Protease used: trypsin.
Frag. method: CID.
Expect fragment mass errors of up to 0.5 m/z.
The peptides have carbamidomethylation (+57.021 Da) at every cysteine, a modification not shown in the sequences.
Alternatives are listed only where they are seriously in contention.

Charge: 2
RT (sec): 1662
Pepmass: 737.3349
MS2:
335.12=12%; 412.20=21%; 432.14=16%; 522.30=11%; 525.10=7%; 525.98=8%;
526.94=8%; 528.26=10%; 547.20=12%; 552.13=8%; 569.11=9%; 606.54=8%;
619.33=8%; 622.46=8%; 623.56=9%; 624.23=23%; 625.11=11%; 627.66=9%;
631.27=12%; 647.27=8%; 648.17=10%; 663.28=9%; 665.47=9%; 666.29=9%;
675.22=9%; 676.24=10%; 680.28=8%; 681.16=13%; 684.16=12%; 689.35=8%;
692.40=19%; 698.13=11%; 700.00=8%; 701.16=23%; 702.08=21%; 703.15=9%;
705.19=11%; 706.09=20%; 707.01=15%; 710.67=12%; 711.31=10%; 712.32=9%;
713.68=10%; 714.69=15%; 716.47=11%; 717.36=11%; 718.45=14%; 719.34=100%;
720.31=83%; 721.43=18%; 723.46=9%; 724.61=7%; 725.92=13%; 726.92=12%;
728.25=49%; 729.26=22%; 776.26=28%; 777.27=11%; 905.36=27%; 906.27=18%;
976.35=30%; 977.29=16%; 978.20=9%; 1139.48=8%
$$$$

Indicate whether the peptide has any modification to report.
Modifications to report: none.

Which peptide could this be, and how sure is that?
YGNYAETQDTGVR
Posterior probability: 99%

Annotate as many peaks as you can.
335.12 -> b3 | 432.14 -> y4 | 547.20 -> y5 | 552.13 -> b5-NH3 | 569.11 -> b5 | 675.22 -> y6 | 680.28 -> b6-H2O | 681.16 -> b6-NH3 | 698.13 -> b6 | 728.25 -> parent-H2O²⁺ | 776.26 -> y7 | 777.27 -> y7 M+1 | 905.36 -> y8 | 906.27 -> y8 M+1 | 976.35 -> y9 | 977.29 -> y9 M+1 | 1139.48 -> y10

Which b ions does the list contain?
b3, b5 and b6.